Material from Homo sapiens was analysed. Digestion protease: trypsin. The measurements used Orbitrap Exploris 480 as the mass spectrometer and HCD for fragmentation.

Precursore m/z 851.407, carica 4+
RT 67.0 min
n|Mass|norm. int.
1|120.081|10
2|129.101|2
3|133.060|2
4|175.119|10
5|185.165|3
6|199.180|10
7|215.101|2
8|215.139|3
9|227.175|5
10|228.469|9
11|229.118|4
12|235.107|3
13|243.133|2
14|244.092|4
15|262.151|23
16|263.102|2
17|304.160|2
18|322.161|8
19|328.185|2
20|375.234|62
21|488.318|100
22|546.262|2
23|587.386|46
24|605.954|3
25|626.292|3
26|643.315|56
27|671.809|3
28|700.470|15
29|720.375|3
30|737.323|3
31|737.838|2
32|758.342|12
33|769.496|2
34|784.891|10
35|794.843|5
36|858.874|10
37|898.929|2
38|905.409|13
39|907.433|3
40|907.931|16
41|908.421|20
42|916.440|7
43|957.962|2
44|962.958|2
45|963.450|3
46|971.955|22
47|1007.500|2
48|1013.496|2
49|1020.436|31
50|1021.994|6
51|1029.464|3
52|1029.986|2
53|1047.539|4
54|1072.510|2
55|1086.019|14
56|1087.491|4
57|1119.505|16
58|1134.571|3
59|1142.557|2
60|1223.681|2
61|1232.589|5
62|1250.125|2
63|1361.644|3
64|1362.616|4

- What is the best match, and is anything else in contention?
  LLPERKEVEETDEMDQVELVDFDPNQER
Confidence: 0.99
Also possible: nothing close

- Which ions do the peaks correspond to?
  175.119 = y1, 304.160 = y2, 546.262 = y4, 643.315 = y5, 322.161 = y5²⁺, 758.342 = y6, 905.409 = y7, 1020.436 = y8, 1119.505 = y9, 1232.589 = y10, 1361.644 = y11, 227.175 = b2, 720.375 = b12²⁺, 784.891 = b13²⁺, 907.931 = b15²⁺, 971.955 = b16²⁺, 1086.019 = b18²⁺, 1142.557 = b19²⁺, 626.292 = y5-NH3, 898.929 = b15-H2O²⁺, 962.958 = b16-H2O²⁺, 963.450 = b16-NH3²⁺, 199.180 = a2, 215.101 = internal VD, 215.139 = internal EL-CO, 229.118 = internal EV, 235.107 = internal DF-CO, 243.133 = internal EL, 244.092 = internal DQ, 263.102 = internal DF, 328.185 = internal LVD, 120.081 = imm(F)